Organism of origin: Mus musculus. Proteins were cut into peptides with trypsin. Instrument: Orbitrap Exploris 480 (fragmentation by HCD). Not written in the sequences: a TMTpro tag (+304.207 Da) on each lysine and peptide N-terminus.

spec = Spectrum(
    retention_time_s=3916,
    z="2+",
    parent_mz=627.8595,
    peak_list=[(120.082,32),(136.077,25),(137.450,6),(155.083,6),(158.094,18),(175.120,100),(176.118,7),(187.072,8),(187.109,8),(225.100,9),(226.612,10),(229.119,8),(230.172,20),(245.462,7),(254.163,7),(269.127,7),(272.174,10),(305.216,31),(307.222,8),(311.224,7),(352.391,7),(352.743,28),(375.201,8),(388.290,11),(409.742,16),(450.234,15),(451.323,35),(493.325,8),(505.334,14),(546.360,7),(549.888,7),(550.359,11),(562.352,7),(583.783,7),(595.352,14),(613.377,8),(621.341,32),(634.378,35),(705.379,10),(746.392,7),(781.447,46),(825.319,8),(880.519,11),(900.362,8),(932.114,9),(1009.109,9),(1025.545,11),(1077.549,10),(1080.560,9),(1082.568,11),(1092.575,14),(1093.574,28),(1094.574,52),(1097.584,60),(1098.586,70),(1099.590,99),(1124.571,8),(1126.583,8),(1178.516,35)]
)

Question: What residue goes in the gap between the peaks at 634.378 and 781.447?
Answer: Delta = 147.069; match: phenylalanine (F) (residue mass 147.068).

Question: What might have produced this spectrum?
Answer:
1. TVEFVAER (0.90)

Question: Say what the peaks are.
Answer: y1 +R = 175.120 | y3 +AE = 375.201 | y5 +FV = 621.341 | b2 +TV = 505.334 | b3 +E = 634.378 | b4 +F = 781.447 | b5 +V = 880.519 | y1-NH3 = 158.094 | F immonium = 120.082 | whole tag = 305.216

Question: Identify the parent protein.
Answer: Codanin-1 (Cdan1, Q8CC12), residues 870 to 877.